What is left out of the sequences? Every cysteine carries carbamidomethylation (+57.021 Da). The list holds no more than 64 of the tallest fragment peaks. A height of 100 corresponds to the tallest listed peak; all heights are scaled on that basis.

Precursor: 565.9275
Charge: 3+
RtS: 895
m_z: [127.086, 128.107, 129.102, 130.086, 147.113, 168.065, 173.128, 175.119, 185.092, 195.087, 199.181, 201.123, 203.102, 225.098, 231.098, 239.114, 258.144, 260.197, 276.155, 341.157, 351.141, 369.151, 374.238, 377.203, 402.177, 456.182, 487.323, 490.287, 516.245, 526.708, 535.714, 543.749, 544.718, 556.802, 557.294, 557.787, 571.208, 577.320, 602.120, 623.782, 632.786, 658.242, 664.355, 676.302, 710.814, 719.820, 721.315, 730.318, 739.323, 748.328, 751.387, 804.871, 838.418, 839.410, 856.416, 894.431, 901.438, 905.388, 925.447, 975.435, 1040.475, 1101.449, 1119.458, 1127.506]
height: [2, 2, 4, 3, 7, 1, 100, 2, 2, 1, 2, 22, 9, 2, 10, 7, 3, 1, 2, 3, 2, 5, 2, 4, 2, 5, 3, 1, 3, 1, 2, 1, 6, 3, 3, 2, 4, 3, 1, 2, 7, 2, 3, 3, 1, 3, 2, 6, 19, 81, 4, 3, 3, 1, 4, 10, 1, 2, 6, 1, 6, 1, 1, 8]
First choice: SLGSSHSN(deam)SSSSSLTEK - very strong, 99%
PTMs: deamidation on N8 | Molecular formula: C66H110N20O32 | Error: +0.7 ppm | Share of listed intensity explained: 78% | Taxon: Homo sapiens | Precursor neutral mass: 1694.761 Da | Stretches of unproven order: none
Annotated peaks: y(1) = 147.113, y(2) = 276.155, y(3) = 377.203, y(4) = 490.287, y(5) = 577.320, y(6) = 664.355, y(7) = 751.387, y(8) = 838.418, y(9) = 925.447, y(10) = 1040.475, y(11) = 1127.506, y(12)++ = 632.786, y(13)++ = 676.302, y(14)++ = 719.820, y(15)++ = 748.328, y(16)++ = 804.871, b(2) = 201.123, b(3) = 258.144, b(12) = 1119.458, b(15)++ = 710.814, y(1)-H2O = 129.102, y(1)-NH3 = 130.086, y(12)-H2O++ = 623.782, y(15)-H2O++ = 739.323, b(12)-H2O = 1101.449, a(2) = 173.128, internal-TE-CO = 203.102, internal-SH = 225.098, internal-TE = 231.098, internal-GSSH = 369.151

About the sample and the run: Taxonomy: Homo sapiens. Sample conditions: strain: U2OS; treatment: hydroxyurea; time: 2 h; extract: His10-SUMO-2 conjugate purification (denaturing). The protein sample was treated with trypsin for digestion. Tandem mass spectra were obtained by HCD.